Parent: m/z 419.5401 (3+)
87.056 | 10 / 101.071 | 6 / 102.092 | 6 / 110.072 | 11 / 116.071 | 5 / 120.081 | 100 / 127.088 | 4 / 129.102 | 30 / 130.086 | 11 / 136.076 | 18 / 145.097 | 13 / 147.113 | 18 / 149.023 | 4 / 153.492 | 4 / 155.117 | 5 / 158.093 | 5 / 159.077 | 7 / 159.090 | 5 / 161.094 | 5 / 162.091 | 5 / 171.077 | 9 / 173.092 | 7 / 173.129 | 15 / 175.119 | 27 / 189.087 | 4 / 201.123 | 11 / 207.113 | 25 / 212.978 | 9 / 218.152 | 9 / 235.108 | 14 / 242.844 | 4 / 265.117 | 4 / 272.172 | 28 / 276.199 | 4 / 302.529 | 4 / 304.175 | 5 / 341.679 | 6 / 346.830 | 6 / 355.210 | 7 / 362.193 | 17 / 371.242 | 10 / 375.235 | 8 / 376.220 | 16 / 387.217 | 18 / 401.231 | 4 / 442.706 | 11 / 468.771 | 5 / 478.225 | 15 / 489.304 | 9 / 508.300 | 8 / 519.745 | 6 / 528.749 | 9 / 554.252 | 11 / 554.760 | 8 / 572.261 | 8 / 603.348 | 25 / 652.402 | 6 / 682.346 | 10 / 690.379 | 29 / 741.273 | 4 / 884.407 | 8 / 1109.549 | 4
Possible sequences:
1. LSTASDC(+71.04)HVPR [99%]
Modifications: propionamide on C7
Calculated monoisotopic mass: 1255.5979 Da
Mass error: +0.4 ppm
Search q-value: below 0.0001
From protein: long-chain-fatty-acid--CoA ligase (SLC27A6, A0AAA9SII8)
Residues: 254-264
Observed mass: 1255.598 Da
Order not fixed by the main ion series: S5-D6
Assignments: 110.07: imm. H, 158.09: y1-17, 173.13: a2, 175.12: y1, 201.12: b2, 272.17: y2, 341.68: y5^2, 371.24: y3, 442.71: y7^2, 478.23: y8^2, 508.30: y4, 519.75: y9-18^2, 528.75: y9^2, 572.26: y10^2, 682.35: y5, 884.41: y7
Likely interfering peptide: FSNISAAK (2+, m/z 419.23): 147.11: y1, 218.15: y2, 235.11: b2, 376.22: y4, 489.30: y5, 603.35: y6, 690.38: y7

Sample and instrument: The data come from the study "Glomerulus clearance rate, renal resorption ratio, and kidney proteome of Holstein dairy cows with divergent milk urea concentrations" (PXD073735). Derived from Bos taurus. Experimental condition: strain: German Holstein; material: kidney cortex and medulla; medium: total mixed ration, 15% crude protein. enzyme=trypsin. Mass spectrometer used: Q Exactive HF.